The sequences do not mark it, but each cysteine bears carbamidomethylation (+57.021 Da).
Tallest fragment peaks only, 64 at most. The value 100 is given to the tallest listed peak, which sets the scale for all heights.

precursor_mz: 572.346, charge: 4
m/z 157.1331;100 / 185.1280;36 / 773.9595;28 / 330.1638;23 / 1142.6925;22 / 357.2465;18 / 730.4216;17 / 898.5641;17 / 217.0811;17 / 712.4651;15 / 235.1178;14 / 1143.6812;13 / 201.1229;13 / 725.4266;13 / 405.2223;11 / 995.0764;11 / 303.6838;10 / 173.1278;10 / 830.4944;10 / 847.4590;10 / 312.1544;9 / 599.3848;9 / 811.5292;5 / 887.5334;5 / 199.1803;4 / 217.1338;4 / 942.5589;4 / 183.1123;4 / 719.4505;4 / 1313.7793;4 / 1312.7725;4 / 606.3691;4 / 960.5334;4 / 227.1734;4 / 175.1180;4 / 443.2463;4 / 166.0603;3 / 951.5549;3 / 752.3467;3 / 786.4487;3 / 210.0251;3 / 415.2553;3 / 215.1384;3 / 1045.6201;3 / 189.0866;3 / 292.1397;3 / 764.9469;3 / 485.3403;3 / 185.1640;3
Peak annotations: [(357.2465, "y3"), (485.3403, "y4"), (599.3848, "y5"), (712.4651, "y6"), (811.5292, "y7"), (898.5641, "y8"), (1045.6201, "y9"), (1142.6925, "y10"), (1312.7725, "y12"), (725.4266, "y13^2"), (773.9595, "y14^2"), (830.4944, "y15^2"), (951.5549, "y17^2"), (995.0764, "y18^2"), (185.1280, "b2"), (764.9469, "y14-H2O^2"), (942.5589, "y17-H2O^2"), (157.1331, "a2"), (173.1278, "internal-LS-CO"), (183.1123, "internal-LS-H2O"), (189.0866, "internal-SE-CO"), (199.1803, "internal-IL-CO"), (201.1229, "internal-LS"), (217.0811, "internal-SE"), (227.1734, "internal-IL"), (235.1178, "internal-PH"), (292.1397, "internal-PHG"), (312.1544, "internal-LSE-H2O"), (330.1638, "internal-LSE"), (405.2223, "internal-LPHG"), (443.2463, "internal-ILSE"), (1313.7793, "y12 M+1")]
ID: AILSEILPHGLPFSVLNKPLK
Reliability: confident
Modifications: none
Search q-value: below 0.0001
Residues the ladder does not order: A1-I2, E5-I6, G10-L11, P19-K21

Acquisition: The specimen is from Burkholderia sp. H5.7(2011). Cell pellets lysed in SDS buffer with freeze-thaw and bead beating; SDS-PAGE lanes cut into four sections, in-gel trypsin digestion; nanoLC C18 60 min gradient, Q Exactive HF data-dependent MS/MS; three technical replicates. Conditions of this sample: strain: SRS-46; genome: SAMN08567954; material: cells; treatment: uranyl nitrate; dose: 1000 µM uranium; time: 1 day; medium: 4 M medium with 0.04% yeast extract. The sample was digested using trypsin.